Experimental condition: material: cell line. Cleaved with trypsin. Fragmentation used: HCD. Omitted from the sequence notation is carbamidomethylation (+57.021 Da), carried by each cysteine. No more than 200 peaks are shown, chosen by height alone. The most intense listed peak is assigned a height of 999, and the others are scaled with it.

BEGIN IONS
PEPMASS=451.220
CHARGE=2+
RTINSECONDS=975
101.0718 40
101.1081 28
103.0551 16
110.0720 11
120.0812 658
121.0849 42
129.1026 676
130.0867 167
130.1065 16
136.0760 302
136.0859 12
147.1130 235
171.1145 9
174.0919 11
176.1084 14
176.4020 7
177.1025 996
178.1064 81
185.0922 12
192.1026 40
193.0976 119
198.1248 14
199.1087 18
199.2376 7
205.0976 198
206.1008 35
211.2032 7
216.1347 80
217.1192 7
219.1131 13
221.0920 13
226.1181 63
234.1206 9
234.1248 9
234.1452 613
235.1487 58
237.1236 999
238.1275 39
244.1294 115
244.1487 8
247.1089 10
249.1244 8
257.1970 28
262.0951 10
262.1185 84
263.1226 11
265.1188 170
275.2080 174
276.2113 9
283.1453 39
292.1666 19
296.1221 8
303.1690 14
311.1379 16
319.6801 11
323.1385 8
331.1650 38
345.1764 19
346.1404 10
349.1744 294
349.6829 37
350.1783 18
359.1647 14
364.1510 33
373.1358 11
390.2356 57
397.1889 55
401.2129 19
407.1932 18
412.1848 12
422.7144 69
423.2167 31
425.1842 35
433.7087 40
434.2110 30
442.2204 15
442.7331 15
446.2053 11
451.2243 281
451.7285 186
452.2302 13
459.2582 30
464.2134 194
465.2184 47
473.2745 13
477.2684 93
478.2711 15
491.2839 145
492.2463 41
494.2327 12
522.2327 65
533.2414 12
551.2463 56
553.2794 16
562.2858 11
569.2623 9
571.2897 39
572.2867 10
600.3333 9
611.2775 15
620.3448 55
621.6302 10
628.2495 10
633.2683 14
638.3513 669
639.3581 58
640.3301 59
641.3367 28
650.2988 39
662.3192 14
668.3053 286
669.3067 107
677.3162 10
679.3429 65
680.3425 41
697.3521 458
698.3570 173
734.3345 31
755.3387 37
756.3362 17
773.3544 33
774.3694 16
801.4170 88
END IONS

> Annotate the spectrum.
147.1130 (y1+ +K) | 234.1452 (y2+ +S) | 349.1744 (y3+ +N[Deamidated]) | 477.2684 (y4+ +K) | 640.3301 (y5+ +Y) | 697.3521 (y6+ +G) | 422.7144 (y7++ +F) | 205.0976 (b2+ +GF) | 262.1185 (b3+ +G) | 425.1842 (b4+ +Y) | 553.2794 (b5+ +K) | 668.3053 (b6+ +N[Deamidated]) | 755.3387 (b7+ +S) | 129.1026 (y1-H2O+) | 130.0867 (y1-NH3+) | 216.1347 (y2-H2O+) | 217.1192 (y2-NH3+) | 331.1650 (y3-H2O+) | 459.2582 (y4-H2O+) | 679.3429 (y6-H2O+) | 650.2988 (b6-H2O+) | 177.1025 (a2+) | 234.1248 (a3+) | 397.1889 (a4+) | 442.2204 (parent-H2O++) | 451.2243 (parent++) | 193.0976 (internal GY-CO) | 221.0920 (internal GY) | 244.1294 (internal KN[Deamidated]) | 292.1666 (internal YK) | 407.1932 (internal YKN[Deamidated]) | 464.2134 (internal GYKN[Deamidated]) | 101.1081 (K immonium) | 120.0812 (F immonium) | 136.0760 (Y immonium) | 121.0849 (F immonium isotope) | 130.1065 (y1-H2O+ isotope) | 178.1064 (a2+ isotope) | 206.1008 (b2+ isotope) | 235.1487 (y2+ isotope) | 263.1226 (b3+ isotope) | 350.1783 (y3+ isotope) | 423.2167 (y7++ isotope) | 451.7285 (parent++ isotope) | 452.2302 (parent++ 2nd isotope) | 465.2184 (internal GYKN[Deamidated] isotope) | 478.2711 (y4+ isotope) | 641.3367 (y5+ isotope) | 669.3067 (b6+ isotope) | 680.3425 (y6-H2O+ isotope) | 698.3570 (y6+ isotope) | 756.3362 (b7+ isotope)

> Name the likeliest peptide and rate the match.
1. GFGYKN[Deamidated]SK, probability 90%

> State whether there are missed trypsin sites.
Missed sites: 1, after K5.

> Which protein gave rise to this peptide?
Peptidyl-prolyl cis-trans isomerase B (PPIB, P23284), residues 85 to 92.

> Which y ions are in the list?
y1, y2, y3, y4, y5, y6 and y7.